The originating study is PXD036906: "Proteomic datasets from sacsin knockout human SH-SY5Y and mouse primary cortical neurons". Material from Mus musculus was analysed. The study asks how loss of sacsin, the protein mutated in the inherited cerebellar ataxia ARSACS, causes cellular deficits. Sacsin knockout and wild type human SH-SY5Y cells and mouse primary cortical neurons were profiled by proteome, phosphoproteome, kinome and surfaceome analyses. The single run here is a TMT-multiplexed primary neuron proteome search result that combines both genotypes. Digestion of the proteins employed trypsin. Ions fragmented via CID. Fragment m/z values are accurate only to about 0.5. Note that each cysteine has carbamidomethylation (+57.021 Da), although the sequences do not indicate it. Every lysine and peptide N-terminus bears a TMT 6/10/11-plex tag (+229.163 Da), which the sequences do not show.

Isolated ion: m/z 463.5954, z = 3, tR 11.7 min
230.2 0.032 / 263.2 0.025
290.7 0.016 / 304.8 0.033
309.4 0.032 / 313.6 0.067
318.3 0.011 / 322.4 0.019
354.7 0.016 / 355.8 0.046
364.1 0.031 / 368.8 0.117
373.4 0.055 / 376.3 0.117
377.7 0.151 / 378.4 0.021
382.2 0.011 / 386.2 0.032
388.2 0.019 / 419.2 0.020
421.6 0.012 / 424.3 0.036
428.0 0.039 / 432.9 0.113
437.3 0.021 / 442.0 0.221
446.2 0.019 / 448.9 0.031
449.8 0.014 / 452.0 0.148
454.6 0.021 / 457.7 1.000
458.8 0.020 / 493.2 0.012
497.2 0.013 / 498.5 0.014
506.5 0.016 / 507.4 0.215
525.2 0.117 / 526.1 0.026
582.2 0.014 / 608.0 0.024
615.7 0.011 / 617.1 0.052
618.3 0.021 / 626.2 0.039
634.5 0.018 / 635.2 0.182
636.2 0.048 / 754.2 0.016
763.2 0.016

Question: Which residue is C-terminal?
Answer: That is lysine (K).

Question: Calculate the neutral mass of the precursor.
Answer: 1387.764 Da = 3 × (m/z − 1.00728).

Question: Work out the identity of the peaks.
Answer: 263.2 [b3++], 313.6 [b4++], 368.8 [b5-H2O++], 376.3 [y1], 377.7 [b5++], 432.9 [y5++ or b6-H2O++], 442.0 [b6++], 457.7 [precursor-H2O+++], 507.4 [b7++ or y2], 525.2 [b3], 526.1 [b3 M+1], 626.2 [b4], 635.2 [y3], 636.2 [y3 M+1]

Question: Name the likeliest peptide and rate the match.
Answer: SAHTQQMK
Assignment confidence: 99%

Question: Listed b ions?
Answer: b3, b4, b5 and b6.